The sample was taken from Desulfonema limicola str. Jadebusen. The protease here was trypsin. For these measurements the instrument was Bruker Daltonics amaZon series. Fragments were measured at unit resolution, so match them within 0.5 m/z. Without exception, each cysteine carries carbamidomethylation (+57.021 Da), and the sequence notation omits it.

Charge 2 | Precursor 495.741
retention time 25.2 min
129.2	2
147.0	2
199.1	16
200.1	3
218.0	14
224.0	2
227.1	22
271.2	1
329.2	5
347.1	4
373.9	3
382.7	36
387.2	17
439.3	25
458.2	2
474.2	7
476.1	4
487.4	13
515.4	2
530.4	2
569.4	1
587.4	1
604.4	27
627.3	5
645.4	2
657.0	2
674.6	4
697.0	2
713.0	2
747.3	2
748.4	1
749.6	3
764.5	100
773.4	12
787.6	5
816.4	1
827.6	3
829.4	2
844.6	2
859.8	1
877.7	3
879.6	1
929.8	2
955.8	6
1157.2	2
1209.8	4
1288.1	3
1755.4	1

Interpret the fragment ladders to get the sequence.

Precursor record: m/z 495.741 | charge 2+ | neutral mass 989.467 Da.

We read the y series from the C-terminus, starting from water plus a proton (19.018):
y1 147.0: +128.0 = K/Q
y2 218.0: +71.0 = A
y3 347.1: +129.1 = E
y4 476.1: +129.0 = E
y5 604.4: +128.3 = K/Q
y6 764.5: +160.1 = C(+57.02)
y7 877.7: +113.2 = L/I
MH+ - last y ion: 112.8 = L/I

Series: b; read from: N-terminus; start: a proton (1.007):
b2 227.1: +226.1 = perhaps E + P, or L/I + L/I (order unknown)
b3 387.2: +160.1 = C(+57.02)
b4 515.4: +128.2 = K/Q
b6 773.4: +258.0 = maybe E + E
b7 844.6: +71.2 = A
From the end of the b ladder to the whole peptide (MH+, less water): 127.9 = K/Q

Sequence matched: ILCQEEAK (theoretical mass 989.485 Da). Note that the steps do not separate L from I or K from Q.

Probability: 99%
Explained peaks: 147.0 = y1 +K, 218.0 = y2 +A, 347.1 = y3 +E, 476.1 = y4 +E, 604.4 = y5 +Q, 764.5 = y6 +C, 382.7 = y6++, 877.7 = y7 +L, 439.3 = y7++, 227.1 = b2 +IL, 387.2 = b3 +C, 515.4 = b4 +Q, 773.4 = b6 +EE, 844.6 = b7 +A, 329.2 = y3-H2O, 458.2 = y4-H2O, 747.3 = y6-NH3, 373.9 = y6-H2O++, 627.3 = b5-NH3, 827.6 = b7-NH3, 199.1 = a2, 748.4 = y6-NH3 isotope